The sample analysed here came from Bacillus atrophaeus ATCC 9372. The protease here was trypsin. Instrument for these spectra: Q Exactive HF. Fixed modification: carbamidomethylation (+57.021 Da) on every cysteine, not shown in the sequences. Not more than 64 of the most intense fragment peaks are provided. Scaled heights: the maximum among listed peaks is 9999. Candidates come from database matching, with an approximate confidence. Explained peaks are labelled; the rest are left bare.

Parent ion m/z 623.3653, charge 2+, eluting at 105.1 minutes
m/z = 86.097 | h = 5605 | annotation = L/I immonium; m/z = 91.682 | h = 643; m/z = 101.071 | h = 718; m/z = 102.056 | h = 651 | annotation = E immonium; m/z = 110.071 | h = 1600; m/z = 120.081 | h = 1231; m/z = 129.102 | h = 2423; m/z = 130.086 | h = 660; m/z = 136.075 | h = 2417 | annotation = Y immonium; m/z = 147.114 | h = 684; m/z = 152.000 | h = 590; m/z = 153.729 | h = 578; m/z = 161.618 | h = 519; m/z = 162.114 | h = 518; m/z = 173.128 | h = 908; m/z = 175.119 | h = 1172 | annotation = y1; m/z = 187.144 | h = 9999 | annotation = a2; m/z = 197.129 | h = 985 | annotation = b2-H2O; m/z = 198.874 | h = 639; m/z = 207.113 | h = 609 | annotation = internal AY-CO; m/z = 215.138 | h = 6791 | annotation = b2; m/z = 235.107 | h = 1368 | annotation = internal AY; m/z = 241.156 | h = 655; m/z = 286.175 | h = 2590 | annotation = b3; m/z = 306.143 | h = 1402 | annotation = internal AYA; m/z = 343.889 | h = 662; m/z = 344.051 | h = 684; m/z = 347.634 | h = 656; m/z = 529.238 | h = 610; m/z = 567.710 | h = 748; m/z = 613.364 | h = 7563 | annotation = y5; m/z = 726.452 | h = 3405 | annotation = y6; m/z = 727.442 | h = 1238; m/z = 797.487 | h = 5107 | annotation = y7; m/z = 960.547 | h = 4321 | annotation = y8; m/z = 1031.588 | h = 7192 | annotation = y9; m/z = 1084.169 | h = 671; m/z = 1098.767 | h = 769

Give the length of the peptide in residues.
A total of 11 residues.

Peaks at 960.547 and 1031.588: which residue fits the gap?
Measured gap 71.041 versus residue mass 71.037: a match to alanine (A).

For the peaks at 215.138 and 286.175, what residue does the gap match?
Taking the difference yields 71.037, in agreement with alanine (A), residue mass 71.037.

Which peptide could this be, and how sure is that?
TLAYALPVLER
Conf.: 99%
Alternatives: -

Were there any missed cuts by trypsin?
No, none.

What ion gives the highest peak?
Ion: a2. m/z: 187.144. Corresponds to the first 2 residues (TL), charge 1+, minus CO.

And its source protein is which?
ATP-dependent RNA helicase (BATR1942_01310, A0ABM5LTU3), residues 55 to 65.

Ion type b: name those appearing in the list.
b2 and b3.